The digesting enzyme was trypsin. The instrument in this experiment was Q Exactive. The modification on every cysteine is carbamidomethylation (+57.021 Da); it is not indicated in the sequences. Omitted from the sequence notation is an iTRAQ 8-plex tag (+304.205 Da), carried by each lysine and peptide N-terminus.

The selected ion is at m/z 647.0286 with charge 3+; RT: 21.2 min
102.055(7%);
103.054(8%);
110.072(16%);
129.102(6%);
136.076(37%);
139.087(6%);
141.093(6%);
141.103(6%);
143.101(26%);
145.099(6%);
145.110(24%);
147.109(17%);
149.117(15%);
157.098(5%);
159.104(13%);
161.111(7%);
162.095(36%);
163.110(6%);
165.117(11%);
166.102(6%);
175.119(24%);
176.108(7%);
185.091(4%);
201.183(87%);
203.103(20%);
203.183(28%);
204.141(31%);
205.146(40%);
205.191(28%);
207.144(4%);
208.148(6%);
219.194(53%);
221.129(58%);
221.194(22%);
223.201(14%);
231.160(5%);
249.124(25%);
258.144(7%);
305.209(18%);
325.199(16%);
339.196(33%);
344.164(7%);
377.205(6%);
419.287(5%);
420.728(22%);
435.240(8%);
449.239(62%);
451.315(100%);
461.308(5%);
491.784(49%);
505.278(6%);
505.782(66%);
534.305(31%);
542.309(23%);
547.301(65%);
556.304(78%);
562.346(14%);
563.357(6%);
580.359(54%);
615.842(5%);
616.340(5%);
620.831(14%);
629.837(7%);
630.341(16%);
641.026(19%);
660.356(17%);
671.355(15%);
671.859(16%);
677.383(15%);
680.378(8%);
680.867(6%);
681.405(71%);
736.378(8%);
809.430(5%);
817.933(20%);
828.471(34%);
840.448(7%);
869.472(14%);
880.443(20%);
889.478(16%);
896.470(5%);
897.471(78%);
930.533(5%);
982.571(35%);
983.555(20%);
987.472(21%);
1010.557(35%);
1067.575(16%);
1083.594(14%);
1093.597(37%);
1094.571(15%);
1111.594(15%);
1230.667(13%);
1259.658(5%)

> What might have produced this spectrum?
* RSEYGLTFTEK (99%)

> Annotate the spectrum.
y1: 451.32
y2: 580.36
y3: 681.41
y4: 828.47
b1: 461.31
b1^2: 231.16
b3: 677.38
b3^2: 339.20
b4: 840.45
b4^2: 420.73
b5: 897.47
b5^2: 449.24
b6: 1010.56
b6^2: 505.78
b7: 1111.59
b7^2: 556.30
b8^2: 629.84
y2-H2O: 562.35
b3-NH3: 660.36
b5-NH3: 880.44
b7-H2O: 1093.60
b7-NH3: 1094.57
b7-H2O^2: 547.30
b8-H2O^2: 620.83
b9-H2O^2: 671.36
b10-NH3^2: 736.38
a5: 869.47
p-H2O^3: 641.03
internal-TF-CO: 221.13
internal-TF: 249.12
imm E: 102.06
imm Y: 136.08
whole tag: 305.21
b9-H2O^2+i: 671.86

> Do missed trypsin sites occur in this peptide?
Yes, 1: after R1.

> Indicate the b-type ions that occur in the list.
b1, b3, b4, b5, b6, b7 and b8.

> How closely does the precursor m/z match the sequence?
Expected m/z 647.0297; deviation -1.7 ppm.

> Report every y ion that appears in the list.
y1, y2, y3 and y4.